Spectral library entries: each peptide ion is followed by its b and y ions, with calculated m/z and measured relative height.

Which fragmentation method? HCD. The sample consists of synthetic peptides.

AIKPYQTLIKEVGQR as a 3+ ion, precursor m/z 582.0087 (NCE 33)
175.1190 5 y_1
185.1284 4 b_2
358.7061 4 y_6^2+
360.1990 5 y_3
415.2481 1 y_7^2+
459.2674 10 y_4
586.3433 7 y_10^2+
588.3100 17 y_5
667.8750 9 y_11^2+
701.3981 1 b_6
716.4050 100 y_6
780.4489 21 y_13^2+
802.4457 2 b_7
829.4890 15 y_7
915.5298 1 b_8
942.5731 6 y_8
1043.6207 8 y_9
1171.6793 5 y_10
1334.7427 2 y_11

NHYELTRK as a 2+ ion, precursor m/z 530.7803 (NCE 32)
147.1128 10 y_1
252.1091 78 b_2
303.2139 2 y_2
404.2616 5 y_3
415.1725 13 b_3
457.7276 6 b_7^2+
473.7589 45 y_7^2+
517.3456 15 y_4
544.2150 5 b_4
646.3882 43 y_5
657.2991 2 b_5
809.4516 100 y_6

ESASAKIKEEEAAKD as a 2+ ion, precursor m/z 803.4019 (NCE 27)
262.1397 38 y_2
333.1768 13 y_3
404.2140 8 y_4
533.2566 8 y_5
574.2831 8 b_6
659.8461 15 y_12^2+
662.2991 7 y_6
672.8357 20 b_13^2+
687.3672 13 b_7
695.3646 9 y_13^2+
736.8832 100 b_14^2+
738.8807 7 y_14^2+
791.3417 8 y_7
919.4367 16 y_8
1032.5208 15 y_9
1073.5474 6 b_10
1160.6157 10 y_10
1202.5900 12 b_11
1273.6271 14 b_12
1344.6642 24 b_13

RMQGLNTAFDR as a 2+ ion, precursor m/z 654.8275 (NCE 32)
175.1190 100 y_1
700.3559 9 b_6
872.4407 27 b_8
893.4476 9 y_8
1021.5061 9 y_9
1134.5360 82 b_10
1152.5466 36 y_10

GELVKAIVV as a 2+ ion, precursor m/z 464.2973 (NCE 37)
118.0863 100 y_1
187.0713 68 b_2
217.1547 26 y_2
300.1554 95 b_3
399.2238 31 b_4
527.3188 11 b_5
529.3708 9 y_5
598.3559 100 b_6
628.4392 5 y_6
711.4399 41 b_7

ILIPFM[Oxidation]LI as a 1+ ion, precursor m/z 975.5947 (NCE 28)
227.1754 11 b_2
245.1860 1 y_2
340.2595 3 b_3
392.2214 11 y_3
539.2898 2 y_4
584.3807 2 b_5
636.3425 64 y_5
731.4160 62 b_6
749.4266 100 y_6
844.5001 16 b_7
862.5107 3 y_7

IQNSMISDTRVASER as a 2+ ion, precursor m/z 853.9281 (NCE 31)
175.1190 68 y_1
242.1499 29 b_2
356.1928 14 b_3
409.7276 94 y_7^2+
443.2249 19 b_4
510.7571 9 y_9^2+
561.2991 13 y_5
567.2991 11 y_10^2+
632.8193 7 y_11^2+
687.3494 14 b_6
733.3568 18 y_13^2+
818.4479 100 y_7
889.4084 19 b_8
1146.5571 11 b_10
1532.7373 16 b_14

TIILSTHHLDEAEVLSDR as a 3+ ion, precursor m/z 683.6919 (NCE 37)
175.1190 50 y_1
215.1390 100 b_2
290.1459 3 y_2
328.2231 14 b_3
377.1779 17 y_3
490.2620 26 y_4
589.3304 29 y_5
642.3149 30 y_11^2+
710.8444 25 y_12^2+
718.3730 13 y_6
761.3682 9 y_13^2+
789.4101 19 y_7
804.8843 23 y_14^2+
861.4263 24 y_15^2+
917.9683 31 y_16^2+
918.4527 57 y_8
1033.4796 53 y_9
1146.5637 65 y_10
1283.6227 59 y_11
1420.6815 4 y_12
1608.7612 2 y_14

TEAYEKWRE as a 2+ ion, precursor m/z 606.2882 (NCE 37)
231.0975 97 b_2
302.1347 40 b_3
455.7245 15 y_6^2+
490.2408 39 y_3
491.2431 26 y_7^2+
618.3358 78 y_4
747.3784 69 y_5
910.4418 67 y_6
981.4789 100 y_7
1110.5215 13 y_8

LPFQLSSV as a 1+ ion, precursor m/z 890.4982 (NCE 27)
205.1183 2 y_2
211.1441 12 b_2
292.1503 2 y_3
358.2125 11 b_3
405.2344 3 y_4
486.2711 100 b_4
533.2930 11 y_5
599.3552 57 b_5
680.3614 3 y_6
686.3872 20 b_6
773.4192 11 b_7
777.4141 21 y_7

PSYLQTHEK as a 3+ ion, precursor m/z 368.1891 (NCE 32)
147.1128 29 y_1
185.0921 71 b_2
207.1108 21 y_3^2+
276.1554 29 y_2
348.1554 83 b_3
378.2060 8 y_6^2+
413.2143 96 y_3
459.7376 12 y_7^2+
461.2395 8 b_4
514.2620 88 y_4
642.3206 50 y_5
755.4046 100 y_6

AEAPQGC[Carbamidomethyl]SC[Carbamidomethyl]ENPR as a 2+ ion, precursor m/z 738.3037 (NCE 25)
201.0870 7 b_2
272.1241 4 b_3
272.1717 5 y_2
386.2146 2 y_3
497.2354 2 b_5
602.7453 100 y_10^2+
638.2639 39 y_11^2+
675.2879 1 y_5
714.2875 1 b_7
762.3199 4 y_6
922.3506 3 y_7
979.3720 10 y_8
1107.4307 3 y_9
1204.4834 11 y_10
1275.5205 1 y_11

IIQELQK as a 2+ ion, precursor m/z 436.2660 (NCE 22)
147.1128 5 y_1
227.1754 40 b_2
275.1714 4 y_2
323.1819 6 y_5^2+
355.2340 6 b_3
379.7240 9 y_6^2+
388.2554 5 y_3
484.2766 3 b_4
517.2980 16 y_4
597.3607 2 b_5
645.3566 100 y_5
758.4407 19 y_6

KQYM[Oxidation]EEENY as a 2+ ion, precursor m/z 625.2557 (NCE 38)
182.0812 100 y_1
257.1608 23 b_2
284.1334 6 b_4^2+
296.1241 21 y_2
348.6547 5 b_5^2+
420.2242 37 b_3
567.2595 27 b_4
696.3021 50 b_5
825.3447 46 b_6
954.3873 29 b_7
1068.4303 12 b_8